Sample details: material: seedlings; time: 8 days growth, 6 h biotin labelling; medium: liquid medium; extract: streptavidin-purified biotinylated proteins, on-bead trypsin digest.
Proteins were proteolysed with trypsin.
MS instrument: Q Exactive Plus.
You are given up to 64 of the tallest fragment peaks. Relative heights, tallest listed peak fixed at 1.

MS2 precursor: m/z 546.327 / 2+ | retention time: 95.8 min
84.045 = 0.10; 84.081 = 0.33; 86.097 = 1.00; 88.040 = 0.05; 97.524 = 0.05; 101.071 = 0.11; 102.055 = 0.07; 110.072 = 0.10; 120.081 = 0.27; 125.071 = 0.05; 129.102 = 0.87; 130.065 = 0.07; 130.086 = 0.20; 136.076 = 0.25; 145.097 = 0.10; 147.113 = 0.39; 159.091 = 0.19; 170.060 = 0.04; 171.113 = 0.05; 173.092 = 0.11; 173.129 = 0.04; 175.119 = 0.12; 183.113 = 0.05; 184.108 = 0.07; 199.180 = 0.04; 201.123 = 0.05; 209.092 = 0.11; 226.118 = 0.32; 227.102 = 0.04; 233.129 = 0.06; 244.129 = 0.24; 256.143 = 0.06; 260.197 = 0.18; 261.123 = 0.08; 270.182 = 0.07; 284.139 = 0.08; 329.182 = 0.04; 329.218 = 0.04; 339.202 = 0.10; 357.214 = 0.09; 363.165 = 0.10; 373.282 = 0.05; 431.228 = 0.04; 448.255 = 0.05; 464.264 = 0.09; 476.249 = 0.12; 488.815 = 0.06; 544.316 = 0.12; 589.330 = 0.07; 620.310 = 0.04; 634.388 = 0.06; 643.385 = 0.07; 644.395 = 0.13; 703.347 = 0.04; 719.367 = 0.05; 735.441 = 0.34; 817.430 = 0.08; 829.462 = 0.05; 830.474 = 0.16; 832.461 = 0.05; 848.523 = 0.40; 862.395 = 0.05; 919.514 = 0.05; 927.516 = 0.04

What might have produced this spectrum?
DKLTNFILK
Confidence: 0.99
Alternative assignments: none

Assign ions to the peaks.
imm(K-NH3) (84.081); imm(L/I) (86.097); a1 (88.040); imm(F) (120.081); y1-H2O (129.102); y1-NH3 (130.086); y1 (147.113); b2-H2O (226.118); b2-NH3 (227.102); b2 (244.129); y2 (260.197); int LTN (329.182); a3 (329.218); b3-H2O (339.202); b3 (357.214); int TNF (363.165); y3 (373.282); b8-H2O++ (464.264); int LTNF (476.249); y8++ (488.815); y5 (634.388); b6 (719.367); y6 (735.441); b7 (832.461); y7 (848.523)